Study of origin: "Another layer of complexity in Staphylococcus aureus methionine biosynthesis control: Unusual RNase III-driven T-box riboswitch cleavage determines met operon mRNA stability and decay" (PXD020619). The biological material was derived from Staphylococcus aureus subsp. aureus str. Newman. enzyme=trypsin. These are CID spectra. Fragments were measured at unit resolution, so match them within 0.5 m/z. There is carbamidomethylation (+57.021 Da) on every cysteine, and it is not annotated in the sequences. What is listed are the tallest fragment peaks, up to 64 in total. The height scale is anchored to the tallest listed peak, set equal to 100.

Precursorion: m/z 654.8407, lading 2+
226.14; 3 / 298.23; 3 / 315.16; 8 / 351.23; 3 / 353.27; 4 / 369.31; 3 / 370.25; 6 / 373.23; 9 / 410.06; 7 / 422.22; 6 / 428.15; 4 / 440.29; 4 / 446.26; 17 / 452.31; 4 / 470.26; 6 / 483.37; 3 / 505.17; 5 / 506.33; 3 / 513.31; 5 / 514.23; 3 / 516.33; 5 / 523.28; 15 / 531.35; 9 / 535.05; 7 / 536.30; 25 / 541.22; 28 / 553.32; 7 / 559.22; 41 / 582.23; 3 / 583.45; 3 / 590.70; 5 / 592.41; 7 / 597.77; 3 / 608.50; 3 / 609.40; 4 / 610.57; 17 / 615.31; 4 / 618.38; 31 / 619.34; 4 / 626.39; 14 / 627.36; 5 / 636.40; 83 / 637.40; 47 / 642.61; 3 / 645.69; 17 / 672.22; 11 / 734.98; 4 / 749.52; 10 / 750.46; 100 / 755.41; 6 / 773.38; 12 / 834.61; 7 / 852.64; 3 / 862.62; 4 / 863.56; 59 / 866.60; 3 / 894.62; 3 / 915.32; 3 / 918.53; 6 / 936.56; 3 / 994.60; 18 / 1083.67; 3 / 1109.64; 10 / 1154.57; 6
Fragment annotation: 226.14: y2, 315.16: b4, 373.23: y3, 428.15: b5-H2O, 446.26: b5, 531.35: a6, 536.30: y4, 541.22: b6-H2O, 559.22: b6, 610.57: y11-H2O++, 637.40: y5, 645.69: prec-H2O++, 672.22: b7, 750.46: y6, 755.41: b8-H2O, 773.38: b8, 863.56: y7, 918.53: b9-H2O, 936.56: b9, 994.60: y8, 1083.67: b10, 1109.64: y9, 1154.57: b11
Call: AGADMIITYFAK[Label:13C(6)15N(2)]
Estimated confidence: very high, 99%
PTMs: a heavy SILAC label on K12 | Formula: C54[13C]6H93N11[15N]2O17S | Calculated monoisotopic mass: 1307.6675 Da | Precursor error: -0.5 ppm | Explained intensity: 60% | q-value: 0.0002 | Source protein: Delta-aminolevulinic acid dehydratase (hemB, P64333) | Precursor neutral mass: 1307.667 Da | Order taken from the database: A1-A3